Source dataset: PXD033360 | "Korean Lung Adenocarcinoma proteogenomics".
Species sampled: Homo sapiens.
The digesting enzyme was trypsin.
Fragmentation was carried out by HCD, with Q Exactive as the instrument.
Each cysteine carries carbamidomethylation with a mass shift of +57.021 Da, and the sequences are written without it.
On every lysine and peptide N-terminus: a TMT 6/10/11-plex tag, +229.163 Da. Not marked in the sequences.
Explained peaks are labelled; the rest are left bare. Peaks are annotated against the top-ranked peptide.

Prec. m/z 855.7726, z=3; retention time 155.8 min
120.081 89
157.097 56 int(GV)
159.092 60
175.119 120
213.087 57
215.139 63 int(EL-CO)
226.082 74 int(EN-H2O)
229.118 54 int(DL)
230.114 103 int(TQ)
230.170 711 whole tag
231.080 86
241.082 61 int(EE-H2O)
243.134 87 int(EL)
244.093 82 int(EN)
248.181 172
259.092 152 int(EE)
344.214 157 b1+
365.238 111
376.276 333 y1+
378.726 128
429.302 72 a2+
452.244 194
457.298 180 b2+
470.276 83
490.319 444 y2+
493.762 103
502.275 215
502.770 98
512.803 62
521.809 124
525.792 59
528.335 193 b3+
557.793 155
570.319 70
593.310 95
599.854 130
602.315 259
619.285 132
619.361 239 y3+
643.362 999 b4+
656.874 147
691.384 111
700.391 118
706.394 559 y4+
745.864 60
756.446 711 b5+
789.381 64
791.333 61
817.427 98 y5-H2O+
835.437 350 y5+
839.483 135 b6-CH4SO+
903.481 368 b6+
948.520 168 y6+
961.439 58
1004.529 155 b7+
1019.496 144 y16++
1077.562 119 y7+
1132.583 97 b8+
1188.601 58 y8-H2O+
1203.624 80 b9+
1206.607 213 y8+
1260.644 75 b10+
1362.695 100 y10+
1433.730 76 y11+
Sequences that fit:
* NIADLM(ox)TQAGVEELESENK	99%
Modifications: oxidation on M6; Elemental formula: C102[13C]8H183N25[15N]2O40S; Matched intensity: 70%; Backbone bonds with an ion: 18 of 18; Protein: Heat shock factor-binding protein 1 (HSBP1, O75506); Position in protein: 51-69; Protein's organism: Homo sapiens; Order taken from the database: none